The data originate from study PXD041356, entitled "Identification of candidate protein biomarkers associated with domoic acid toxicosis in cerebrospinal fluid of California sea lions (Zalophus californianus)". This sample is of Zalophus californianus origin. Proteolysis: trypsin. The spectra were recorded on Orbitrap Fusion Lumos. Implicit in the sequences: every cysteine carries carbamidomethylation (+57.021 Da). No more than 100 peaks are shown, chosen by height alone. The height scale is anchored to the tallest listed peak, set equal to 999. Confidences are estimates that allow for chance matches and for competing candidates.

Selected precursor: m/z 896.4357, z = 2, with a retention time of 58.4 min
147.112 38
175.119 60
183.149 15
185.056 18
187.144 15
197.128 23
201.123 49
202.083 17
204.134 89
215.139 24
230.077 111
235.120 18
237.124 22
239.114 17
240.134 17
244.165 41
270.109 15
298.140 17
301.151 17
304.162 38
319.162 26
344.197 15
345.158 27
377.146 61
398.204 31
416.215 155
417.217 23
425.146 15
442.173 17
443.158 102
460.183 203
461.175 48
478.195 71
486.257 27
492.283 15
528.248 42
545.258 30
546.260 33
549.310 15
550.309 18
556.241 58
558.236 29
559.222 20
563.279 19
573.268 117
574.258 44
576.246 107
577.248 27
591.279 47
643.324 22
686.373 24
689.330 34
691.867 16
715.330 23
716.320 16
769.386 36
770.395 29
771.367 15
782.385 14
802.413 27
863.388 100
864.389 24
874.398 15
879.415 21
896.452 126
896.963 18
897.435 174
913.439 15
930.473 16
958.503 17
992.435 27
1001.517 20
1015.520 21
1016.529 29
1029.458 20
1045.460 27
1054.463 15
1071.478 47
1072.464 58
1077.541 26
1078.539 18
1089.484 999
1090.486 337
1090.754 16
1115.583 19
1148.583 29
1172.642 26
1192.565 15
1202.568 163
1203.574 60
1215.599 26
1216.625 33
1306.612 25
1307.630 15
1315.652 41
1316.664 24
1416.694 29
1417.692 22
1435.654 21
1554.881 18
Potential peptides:
  DLKENDFQLLCPDGK: secure
PTMs: only the fixed ones
Molecular formula: C77H122N20O27S
Theoretical neutral mass: 1790.8509 Da
Mass error: +3.3 ppm
Bond coverage: 13 of 14
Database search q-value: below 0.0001
Protein: Serotransferrin (LOC113916747, A0A6J2CBT6)
Residues: 583-597
Protein's organism: Zalophus californianus
Observed mass: 1790.857 Da
Stretches of unproven order: D1-L2
Assigned peaks: 147.112 y1, 204.134 y2, 319.162 y3, 416.215 y4, 576.246 y5, 689.330 y6, 802.413 y7, 930.473 y8, 1077.541 y9, 1192.565 y10, 1306.612 y11, 1435.654 y12, 782.385 y13^2+, 486.257 b4, 715.330 b6, 1216.625 b10, 301.151 y3-H2O, 398.204 y4-H2O, 558.236 y5-H2O, 559.222 y5-NH3, 913.439 y8-NH3, 201.123 a2, 270.109 internal PDG, 377.146 internal NDF, 417.217 y4 isotope, 577.248 y5 isotope, 1078.539 y9 isotope